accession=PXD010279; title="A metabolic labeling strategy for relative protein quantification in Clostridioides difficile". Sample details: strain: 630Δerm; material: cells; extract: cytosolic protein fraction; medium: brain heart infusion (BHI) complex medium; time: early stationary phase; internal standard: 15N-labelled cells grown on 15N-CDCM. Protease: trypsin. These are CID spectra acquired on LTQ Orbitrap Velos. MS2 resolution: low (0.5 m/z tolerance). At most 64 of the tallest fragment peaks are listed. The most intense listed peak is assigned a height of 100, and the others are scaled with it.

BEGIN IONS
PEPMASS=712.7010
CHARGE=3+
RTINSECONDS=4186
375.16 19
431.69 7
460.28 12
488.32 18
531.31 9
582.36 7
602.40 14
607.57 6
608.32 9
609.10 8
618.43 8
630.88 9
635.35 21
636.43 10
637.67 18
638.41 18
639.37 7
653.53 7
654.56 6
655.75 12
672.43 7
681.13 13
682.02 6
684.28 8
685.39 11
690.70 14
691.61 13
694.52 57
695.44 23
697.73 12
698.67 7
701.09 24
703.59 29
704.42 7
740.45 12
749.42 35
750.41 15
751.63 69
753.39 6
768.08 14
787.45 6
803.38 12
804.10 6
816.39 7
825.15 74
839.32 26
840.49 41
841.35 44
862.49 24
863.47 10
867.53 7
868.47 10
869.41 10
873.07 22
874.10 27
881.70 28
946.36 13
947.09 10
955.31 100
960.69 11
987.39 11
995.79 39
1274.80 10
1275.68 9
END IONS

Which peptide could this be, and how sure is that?
NIFIFPNNSNIIM[Oxidation]AANQAK
Assignment confidence: high

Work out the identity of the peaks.
b3: 375.16
y8++: 431.69
y4: 460.28
b4 or y9++: 488.32
y5: 531.31
y6: 602.40
b5-NH3: 618.43
b5: 635.35
b5 isotope: 636.43
b12-H2O++: 685.39
b12++: 694.52
y7: 749.42
y7 isotope: 750.41
y14++: 751.63
b13++: 768.08
b14++: 803.38
y15++: 825.15
y8: 862.49
y8 isotope: 863.47
y16++: 881.70
y17++: 955.31
b18++: 995.79
b11: 1274.80
b11 isotope: 1275.68

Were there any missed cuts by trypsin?
No site was missed.

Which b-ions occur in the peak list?
b3, b5, b11, b12, b13, b14 and b18.

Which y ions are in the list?
y4, y5, y6, y7, y8, y14, y15, y16 and y17.

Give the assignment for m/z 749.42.
At m/z 749.42: y7, corresponding to the last 7 residues (MAANQAK), charge 1+.